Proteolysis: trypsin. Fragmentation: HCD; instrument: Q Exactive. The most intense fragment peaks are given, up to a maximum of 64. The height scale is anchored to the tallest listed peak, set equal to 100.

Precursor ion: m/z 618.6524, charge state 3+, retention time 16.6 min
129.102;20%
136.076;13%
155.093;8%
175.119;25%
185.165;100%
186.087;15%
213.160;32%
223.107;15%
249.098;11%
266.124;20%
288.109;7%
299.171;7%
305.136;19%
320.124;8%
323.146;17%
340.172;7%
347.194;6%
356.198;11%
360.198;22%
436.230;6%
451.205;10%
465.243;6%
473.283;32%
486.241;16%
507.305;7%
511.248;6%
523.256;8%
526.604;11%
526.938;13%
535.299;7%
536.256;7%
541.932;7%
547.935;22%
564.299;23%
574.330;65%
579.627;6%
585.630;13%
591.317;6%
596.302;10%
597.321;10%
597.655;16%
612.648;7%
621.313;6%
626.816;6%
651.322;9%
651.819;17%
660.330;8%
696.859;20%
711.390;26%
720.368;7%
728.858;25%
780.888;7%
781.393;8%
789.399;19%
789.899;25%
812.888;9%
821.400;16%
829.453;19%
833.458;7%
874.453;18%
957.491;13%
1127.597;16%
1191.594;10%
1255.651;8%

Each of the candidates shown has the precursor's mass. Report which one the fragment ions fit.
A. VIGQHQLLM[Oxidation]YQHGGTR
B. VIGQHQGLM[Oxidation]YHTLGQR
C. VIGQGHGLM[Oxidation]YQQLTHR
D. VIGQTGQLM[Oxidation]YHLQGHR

B
How many b and y ions match? 9 for A, 16 for B, 4 for C and 4 for D.

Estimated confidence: secure
Interpreted peaks: 185.165: a2; 574.330: y5; 473.283: y4; 213.160: b2; 711.390: y6; 789.899: y14-CH4SO++ isotope; 728.858: y12++; 175.119: y1; 564.299: y10-CH4SO++; 360.198: y3; 547.935: y14+++; 266.124: int. QH; 696.859: y12-CH4SO++; 789.399: y14-CH4SO++; 874.453: y7; 651.819: y11-NH3++; 323.146: int. GQH; 597.655: precursor-CH4SO+++ isotope; 821.400: y14++; 1127.597: y10-CH4SO; 186.087: int. GQ; 957.491: y8-CH4SO; 585.630: y15+++; 136.076: immonium Y; 356.198: y6++; 597.321: precursor-CH4SO+++; 1191.594: y10; 451.205: int. GQHQ; 596.302: y10++; 812.888: y14-NH3++; 651.322: y11-H2O++; 660.330: y11++; 1255.651: y11-CH4SO; 535.299: b5; 612.648: precursor-H2O+++; 299.171: int. IGQ; 507.305: a5; 833.458: b8; 511.248: y8++; 347.194: y6-H2O++; 436.230: int. IGQH